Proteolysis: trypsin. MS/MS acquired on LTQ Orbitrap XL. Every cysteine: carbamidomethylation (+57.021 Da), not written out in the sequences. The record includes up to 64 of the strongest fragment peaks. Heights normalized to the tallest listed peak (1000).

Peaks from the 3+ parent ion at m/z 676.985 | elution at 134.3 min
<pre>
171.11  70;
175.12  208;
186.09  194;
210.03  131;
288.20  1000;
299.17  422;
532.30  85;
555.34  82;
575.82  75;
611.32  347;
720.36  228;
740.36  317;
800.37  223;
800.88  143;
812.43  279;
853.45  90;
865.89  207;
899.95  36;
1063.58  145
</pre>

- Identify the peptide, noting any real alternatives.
  IGQMCSSDSPLLEHADLR (prob. 99%)

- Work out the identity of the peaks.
  288.20 y2; 299.17 b3; 611.32 y5; 740.36 y6; 720.36 y13^2; 800.37 y14^2; 175.12 y1; 865.89 y15^2; 186.09 int GQ; 1063.58 y9; 853.45 y7; 532.30 y9^2; 575.82 y10^2; 171.11 b2